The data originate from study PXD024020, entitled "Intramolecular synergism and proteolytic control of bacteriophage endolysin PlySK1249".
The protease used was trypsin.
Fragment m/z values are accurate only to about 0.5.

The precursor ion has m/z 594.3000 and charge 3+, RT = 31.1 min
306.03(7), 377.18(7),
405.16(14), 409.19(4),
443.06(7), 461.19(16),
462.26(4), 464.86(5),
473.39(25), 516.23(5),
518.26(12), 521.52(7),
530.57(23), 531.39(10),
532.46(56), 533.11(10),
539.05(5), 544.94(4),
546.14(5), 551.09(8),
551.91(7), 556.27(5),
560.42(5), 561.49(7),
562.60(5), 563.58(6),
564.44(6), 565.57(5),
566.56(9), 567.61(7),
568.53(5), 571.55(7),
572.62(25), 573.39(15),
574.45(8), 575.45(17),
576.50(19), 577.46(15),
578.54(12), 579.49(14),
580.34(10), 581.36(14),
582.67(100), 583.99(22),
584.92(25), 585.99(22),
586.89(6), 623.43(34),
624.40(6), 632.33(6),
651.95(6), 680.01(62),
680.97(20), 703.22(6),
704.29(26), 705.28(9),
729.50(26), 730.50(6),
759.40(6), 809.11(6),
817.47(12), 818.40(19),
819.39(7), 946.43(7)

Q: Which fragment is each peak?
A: {"461.19": "y4", "704.29": "y6 +NE", "817.47": "y7 +I", "473.39": "y8++ +K", "566.56": "y10++ +AD", "623.43": "y11++ +N", "680.01": "y12++ +L", "729.50": "y13++ +V", "532.46": "y14+++ +H", "405.16": "b4-H2O", "518.26": "b5-H2O", "632.33": "b6-H2O", "462.26": "y4 13C", "705.28": "y6 13C"}

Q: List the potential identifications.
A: EGHVLNADKINEGQEK 99%

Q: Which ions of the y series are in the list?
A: y4, y6, y7, y8, y10, y11, y12, y13 and y14.